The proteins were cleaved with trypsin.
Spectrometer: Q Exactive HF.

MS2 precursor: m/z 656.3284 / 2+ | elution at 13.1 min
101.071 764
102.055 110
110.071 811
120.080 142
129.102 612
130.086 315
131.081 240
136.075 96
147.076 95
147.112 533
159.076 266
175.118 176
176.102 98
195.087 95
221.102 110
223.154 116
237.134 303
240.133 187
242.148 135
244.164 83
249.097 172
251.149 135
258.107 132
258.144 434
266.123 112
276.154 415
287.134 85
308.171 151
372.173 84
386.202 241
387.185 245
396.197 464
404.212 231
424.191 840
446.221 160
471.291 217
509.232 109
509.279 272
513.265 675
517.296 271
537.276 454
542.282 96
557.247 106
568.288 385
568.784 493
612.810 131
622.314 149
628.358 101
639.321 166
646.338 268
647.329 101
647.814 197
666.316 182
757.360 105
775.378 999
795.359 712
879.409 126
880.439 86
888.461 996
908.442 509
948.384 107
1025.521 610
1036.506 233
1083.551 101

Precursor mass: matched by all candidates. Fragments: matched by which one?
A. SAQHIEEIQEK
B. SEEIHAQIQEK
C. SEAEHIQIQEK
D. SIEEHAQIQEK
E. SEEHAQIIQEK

Option A: SAQHIEEIQEK. Matched b and y fragment ions: 18 for A, 8 for B, 8 for C, 8 for D and 8 for E.

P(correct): 99%
Fragment matches: y6 at 775.378 | y7 at 888.461 | b4 at 424.191 | Imm-H at 110.071 | Imm-Q at 101.071 | b7 at 795.359 | y8^2+ at 513.265 | y1-H2O at 129.102 | y8 at 1025.521 | y1 at 147.112 | b8 at 908.442 | y9-NH3^2+ at 568.784 | a4 at 396.197 | b5 at 537.276 | y2-H2O at 258.144 | y2 at 276.154 | y9-H2O^2+ at 568.288 | y1-NH3 at 130.086 | a5 at 509.279 | y4 at 517.296 | y5 at 646.338 | b2 at 159.076 | y3-NH3 at 387.185 | y3-H2O at 386.202 | a2 at 131.081 | b9 at 1036.506 | y3 at 404.212 | parent-NH3^2+ at 647.814 | b6 at 666.316 | int HI at 251.149 | int IQ at 242.148 | int QE at 258.107 | y10^2+ at 612.810 | int HI-CO at 223.154 | int QH at 266.123 | Imm-E at 102.055 | int HIEE at 509.232 | parent-H2O^2+ at 647.329 | b3 at 287.134 | int IEE at 372.173